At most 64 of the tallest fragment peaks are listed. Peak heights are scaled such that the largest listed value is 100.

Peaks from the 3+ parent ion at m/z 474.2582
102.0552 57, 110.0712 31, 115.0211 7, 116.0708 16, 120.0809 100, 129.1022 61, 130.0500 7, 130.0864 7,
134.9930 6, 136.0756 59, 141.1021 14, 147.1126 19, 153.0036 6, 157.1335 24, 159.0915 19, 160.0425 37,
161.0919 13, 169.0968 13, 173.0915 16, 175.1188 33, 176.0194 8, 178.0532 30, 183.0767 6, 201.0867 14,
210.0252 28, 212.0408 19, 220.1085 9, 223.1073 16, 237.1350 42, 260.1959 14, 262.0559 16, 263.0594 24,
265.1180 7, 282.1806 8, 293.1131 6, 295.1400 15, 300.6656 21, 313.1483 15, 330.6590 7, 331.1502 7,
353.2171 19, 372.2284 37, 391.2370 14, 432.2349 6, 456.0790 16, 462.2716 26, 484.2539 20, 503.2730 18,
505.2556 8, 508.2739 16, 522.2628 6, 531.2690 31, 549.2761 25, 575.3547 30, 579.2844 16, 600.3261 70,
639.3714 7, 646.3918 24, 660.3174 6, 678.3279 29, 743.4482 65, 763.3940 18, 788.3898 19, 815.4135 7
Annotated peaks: 102.0552 E immonium; 110.0712 H immonium; 129.1022 y1-H2O+; 130.0864 y1-NH3+; 147.1126 y1+; 237.1350 b2+; 260.1959 y2+; 282.1806 PAL internal; 295.1400 PNT-H2O internal; 313.1483 PNT internal; 330.6590 b6-H2O++; 331.1502 b6-NH3++; 353.2171 PALA internal; 372.2284 y7++; 391.2370 y3+; 462.2716 y4+; 531.2690 b5-H2O+; 549.2761 b5+; 575.3547 y5+; 646.3918 y6+; 660.3174 b6-H2O+; 678.3279 b6+; 743.4482 y7+
Possible identities: {"VHPNTEPALAMLK": "almost certain"}
Mods: none
Molecular formula: C63H105N17O18S
Calculated monoisotopic mass: 1419.7544 Da
Mass error: -1.2 ppm
Explained intensity: 42%
Backbone bonds with an ion: 9 of 12
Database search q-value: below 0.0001
From protein: Arginine N-succinyltransferase subunit beta (aruG, P80358)
Protein positions: 226-238
Species: Pseudomonas aeruginosa
Order taken from the database: V1-H2, P3-T5

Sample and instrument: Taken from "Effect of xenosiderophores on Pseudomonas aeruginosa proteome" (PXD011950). Organism of origin: Pseudomonas aeruginosa PAO1. Protein cleavage by trypsin. Instrument used: Q Exactive.